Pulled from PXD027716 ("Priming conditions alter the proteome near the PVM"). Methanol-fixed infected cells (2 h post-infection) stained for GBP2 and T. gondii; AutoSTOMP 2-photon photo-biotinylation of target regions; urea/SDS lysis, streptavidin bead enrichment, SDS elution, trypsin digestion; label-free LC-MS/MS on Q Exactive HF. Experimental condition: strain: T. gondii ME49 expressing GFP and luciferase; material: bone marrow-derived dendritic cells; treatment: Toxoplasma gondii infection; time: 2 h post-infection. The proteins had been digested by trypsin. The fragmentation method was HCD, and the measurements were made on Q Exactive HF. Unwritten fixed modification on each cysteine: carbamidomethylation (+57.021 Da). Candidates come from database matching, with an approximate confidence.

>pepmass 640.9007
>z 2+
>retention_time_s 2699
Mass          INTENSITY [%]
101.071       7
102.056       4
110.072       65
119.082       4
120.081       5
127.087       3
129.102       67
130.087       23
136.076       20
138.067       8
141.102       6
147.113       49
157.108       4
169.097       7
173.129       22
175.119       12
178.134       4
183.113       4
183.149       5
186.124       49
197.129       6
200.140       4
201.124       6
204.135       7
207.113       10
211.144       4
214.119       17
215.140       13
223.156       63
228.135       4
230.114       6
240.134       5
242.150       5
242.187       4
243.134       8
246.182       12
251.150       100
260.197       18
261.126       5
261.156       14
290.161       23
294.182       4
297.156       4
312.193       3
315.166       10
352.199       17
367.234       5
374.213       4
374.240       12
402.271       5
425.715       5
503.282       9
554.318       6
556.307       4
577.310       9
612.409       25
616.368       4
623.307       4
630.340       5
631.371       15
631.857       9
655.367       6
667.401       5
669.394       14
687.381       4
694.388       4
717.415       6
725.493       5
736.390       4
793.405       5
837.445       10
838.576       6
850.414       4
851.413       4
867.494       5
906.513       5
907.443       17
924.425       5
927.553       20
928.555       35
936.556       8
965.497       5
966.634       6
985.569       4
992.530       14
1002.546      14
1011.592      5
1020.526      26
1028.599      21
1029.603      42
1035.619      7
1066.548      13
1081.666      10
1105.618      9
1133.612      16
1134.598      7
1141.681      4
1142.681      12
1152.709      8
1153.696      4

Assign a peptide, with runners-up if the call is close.
#1 KADGALLPIGVVK, probability 99%

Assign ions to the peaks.
y_1-H2O 129.102, y_1 147.113, y_6 612.409, y_1-NH3 130.087, b_7 669.394, y_2 246.182, b_3 315.166, y_11 1081.666, y_12 1152.709, b_10 936.556, b_11 1035.619, y_8 838.576, y_10 966.634, y_4 402.271, y_7 725.493, b_3-H2O 297.156, b_2 200.140, b_6 556.307, b_2-NH3 183.113
Looks chimeric with: HLTPITLELGGK, 2+, precursor 639.87. Ions: y_2 204.135, b_2 251.150, y_3 261.156, b_3 352.199, y_4 374.240, y_5 503.282, y_6 616.368, y_7 717.415, y_9 927.553, y_10 1028.599, y_11 1141.681